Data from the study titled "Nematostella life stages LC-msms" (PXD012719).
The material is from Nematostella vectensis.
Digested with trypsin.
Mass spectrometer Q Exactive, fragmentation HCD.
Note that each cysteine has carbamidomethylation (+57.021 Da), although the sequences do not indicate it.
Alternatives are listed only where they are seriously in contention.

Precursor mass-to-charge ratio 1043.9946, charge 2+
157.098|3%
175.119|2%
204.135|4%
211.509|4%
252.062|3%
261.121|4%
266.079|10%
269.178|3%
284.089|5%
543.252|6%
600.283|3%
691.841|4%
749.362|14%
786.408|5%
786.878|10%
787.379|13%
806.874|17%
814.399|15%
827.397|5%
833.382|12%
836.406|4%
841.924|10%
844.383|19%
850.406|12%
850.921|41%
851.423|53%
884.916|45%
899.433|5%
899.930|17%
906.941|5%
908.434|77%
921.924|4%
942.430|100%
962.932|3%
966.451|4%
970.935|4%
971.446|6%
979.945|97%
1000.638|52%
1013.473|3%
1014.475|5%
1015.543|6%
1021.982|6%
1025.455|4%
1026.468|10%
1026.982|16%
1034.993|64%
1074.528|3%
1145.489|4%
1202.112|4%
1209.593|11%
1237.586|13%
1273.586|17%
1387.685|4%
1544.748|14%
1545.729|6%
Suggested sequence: GVDDRGTLPYYPYRDDGK
ID confidence: near certain, 99%
Formula: C92H135N25O31 | Monoisotopic mass: 2085.9756 Da | Precursor mass error: -0.4 ppm | Share of listed intensity explained: 64% | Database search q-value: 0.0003 | Stretches of unproven order: G1-V2, T7-L8, P9-Y10, P12-Y13
Fragment ions: b_2 (157.098) | y_2 (204.135) | int. PY (261.121) | b_5 (543.252) | b_6 (600.283) | b_13++ (749.362) | a_8 (786.408) | b_8 (814.399) | b_14++ (827.397) | y_7-NH3 (833.382) | y_14-H2O++ (841.924) | y_7 (850.406) | y_14++ (850.921) | y_14++ M+1 (851.423) | b_15++ (884.916) | y_15-H2O++ (899.433) | y_15-NH3++ (899.930) | y_15++ (908.434) | b_16++ (942.430) | b_17++ (970.935) | b_17++ M+1 (971.446) | y_8 (1013.473) | precursor-H2O++ (1034.993) | b_10 (1074.528) | a_11 (1209.593) | b_11 (1237.586) | y_10 (1273.586) | y_13 (1544.748)